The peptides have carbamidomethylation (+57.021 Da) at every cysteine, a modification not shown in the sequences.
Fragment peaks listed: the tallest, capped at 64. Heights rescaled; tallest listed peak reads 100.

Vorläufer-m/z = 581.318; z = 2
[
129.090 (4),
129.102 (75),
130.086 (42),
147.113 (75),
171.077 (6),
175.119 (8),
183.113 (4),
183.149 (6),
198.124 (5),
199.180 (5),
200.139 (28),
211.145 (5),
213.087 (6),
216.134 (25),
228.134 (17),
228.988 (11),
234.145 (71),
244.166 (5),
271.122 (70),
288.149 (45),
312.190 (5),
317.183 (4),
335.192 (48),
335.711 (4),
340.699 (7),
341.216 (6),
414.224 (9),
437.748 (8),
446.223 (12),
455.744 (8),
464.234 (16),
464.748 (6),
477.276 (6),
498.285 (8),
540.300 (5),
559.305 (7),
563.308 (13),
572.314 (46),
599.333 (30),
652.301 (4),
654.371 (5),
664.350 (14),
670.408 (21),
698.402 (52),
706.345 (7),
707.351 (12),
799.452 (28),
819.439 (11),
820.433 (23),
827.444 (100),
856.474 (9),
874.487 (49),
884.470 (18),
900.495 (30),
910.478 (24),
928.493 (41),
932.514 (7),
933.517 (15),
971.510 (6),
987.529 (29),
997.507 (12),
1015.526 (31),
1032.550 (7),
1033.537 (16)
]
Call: MRPLTVETSK
ID confidence: 0.99
Other contenders: n/a
Mods: none; Elemental formula: C49H88N14O16S; Intensity explained: 81%; Cleavages seen: 7 of 9; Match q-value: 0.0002; Neutral mass: 1160.621 Da; Order not shown by the fragments: M1-R2, P3-L4
Fragment ions:
mz,ion
129.102,y1-H2O+
130.086,y1-NH3+
147.113,y1+
183.149,internal-PL-CO
211.145,internal-PL
216.134,y2-H2O+
234.145,y2+
271.122,b2-NH3+
288.149,b2+
312.190,internal-PLT
317.183,y3-H2O+
335.192,y3+
340.699,b6-H2O++
414.224,b7++
437.748,y8++
446.223,y4-H2O+
455.744,b8-H2O++
464.234,y4+
464.748,b8++
498.285,b4+
540.300,internal-PLTVE
563.308,y5+
572.314,precursor-H2O++
599.333,b5+
664.350,y6+
670.408,a6+
698.402,b6+
799.452,a7+
827.444,b7+
856.474,y8-H2O+
874.487,y8+
900.495,a8+
910.478,b8-H2O+
928.493,b8+
987.529,a9+
997.507,b9-H2O+
1015.526,b9+

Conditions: Sample conditions: organism: Metallosphaera javensis and Candidatus Micrarchaeota ARM-1; material: whole cells; treatment: co-culture with symbiont ARM-1. Enzyme used for proteolysis: trypsin. Instrument: Orbitrap Exploris 480 (fragmentation by HCD).